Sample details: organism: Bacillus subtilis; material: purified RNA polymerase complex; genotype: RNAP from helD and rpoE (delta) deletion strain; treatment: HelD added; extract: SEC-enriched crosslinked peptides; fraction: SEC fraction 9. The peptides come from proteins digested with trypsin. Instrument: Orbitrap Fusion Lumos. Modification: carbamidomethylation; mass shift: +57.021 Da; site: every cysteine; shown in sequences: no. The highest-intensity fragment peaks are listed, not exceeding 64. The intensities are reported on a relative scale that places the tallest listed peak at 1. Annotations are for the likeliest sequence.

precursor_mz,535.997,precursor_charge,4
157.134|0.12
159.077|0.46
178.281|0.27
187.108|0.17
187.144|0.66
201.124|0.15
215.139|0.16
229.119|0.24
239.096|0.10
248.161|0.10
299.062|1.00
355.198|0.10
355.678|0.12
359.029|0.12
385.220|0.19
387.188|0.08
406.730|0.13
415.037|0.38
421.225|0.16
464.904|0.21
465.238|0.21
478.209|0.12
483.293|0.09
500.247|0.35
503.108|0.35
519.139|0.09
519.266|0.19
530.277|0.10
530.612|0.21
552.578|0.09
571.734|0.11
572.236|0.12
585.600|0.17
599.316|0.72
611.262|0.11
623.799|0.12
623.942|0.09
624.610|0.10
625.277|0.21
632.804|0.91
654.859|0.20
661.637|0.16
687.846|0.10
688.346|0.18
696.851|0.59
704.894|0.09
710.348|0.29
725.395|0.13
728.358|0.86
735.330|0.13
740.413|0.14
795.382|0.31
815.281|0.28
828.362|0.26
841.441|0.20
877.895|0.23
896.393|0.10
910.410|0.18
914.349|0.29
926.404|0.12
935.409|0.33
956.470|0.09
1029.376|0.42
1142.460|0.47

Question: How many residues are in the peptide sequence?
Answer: 20 residues long.

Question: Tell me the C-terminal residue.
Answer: It is lysine (K).

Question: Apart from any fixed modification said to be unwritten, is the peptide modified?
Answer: The answer is no.

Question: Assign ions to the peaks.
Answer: 159.077 b2, 248.161 y2, 355.678 y6-H2O^2, 385.220 y3, 387.188 b4, 421.225 y7^2, 500.247 y4, 552.578 y15^3, 585.600 y16^3, 599.316 y5, 623.942 y17^3, 661.637 y18^3, 710.348 y6-H2O, 728.358 y6, 735.330 y13^2, 828.362 y15^2, 841.441 y7, 877.895 y16^2, 926.404 y17-H2O^2, 935.409 y17^2, 956.470 y8

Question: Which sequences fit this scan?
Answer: SALDVGEHSDSSDIEVDHTK
Confidence: confident

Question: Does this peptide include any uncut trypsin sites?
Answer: None were missed.

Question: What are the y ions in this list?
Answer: y2, y3, y4, y5, y6, y7, y8, y13, y15, y16, y17 and y18.

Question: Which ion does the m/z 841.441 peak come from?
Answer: At m/z 841.441: y7, corresponding to the last 7 residues (IEVDHTK), charge 1+.

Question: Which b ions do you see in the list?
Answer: b2 and b4.